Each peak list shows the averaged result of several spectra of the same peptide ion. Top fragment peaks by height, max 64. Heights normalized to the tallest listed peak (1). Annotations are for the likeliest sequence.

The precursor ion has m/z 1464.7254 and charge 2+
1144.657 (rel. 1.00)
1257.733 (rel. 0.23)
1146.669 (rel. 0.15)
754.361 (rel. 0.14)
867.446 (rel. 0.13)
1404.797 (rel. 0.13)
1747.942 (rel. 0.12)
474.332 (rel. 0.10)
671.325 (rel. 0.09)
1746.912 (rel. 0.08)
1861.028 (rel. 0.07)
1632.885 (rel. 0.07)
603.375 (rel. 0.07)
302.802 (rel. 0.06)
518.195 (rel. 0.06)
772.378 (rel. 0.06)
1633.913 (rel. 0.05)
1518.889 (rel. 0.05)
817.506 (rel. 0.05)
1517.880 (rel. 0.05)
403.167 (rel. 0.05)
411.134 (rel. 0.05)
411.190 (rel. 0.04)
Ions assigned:
y4+ 474.332
y5+ 603.375
y7+ 817.506
y10+ 1144.657
y11+ 1257.733
y12+ 1404.797
y13+ 1517.880
y14+ 1632.885
y15+ 1746.912
internal C(+57.02)LE 403.167
internal SYC(+57.02) 411.134
internal C(+57.02)LED 518.195
internal PETTIE 671.325
y13+ iso1 1518.889
y14+ iso1 1633.913
y15+ iso1 1747.942
Candidate peptides:
1) TESYC(+57.02)LEDALNDLFIPETTIETILK: high, 90%
Calculated mass: 2927.4362 Da | Explained intensity: 77% | Bond coverage: 9 of 24 | Organism: Escherichia coli

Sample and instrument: The sample comes from Escherichia coli. Fragmentation mode: HCD.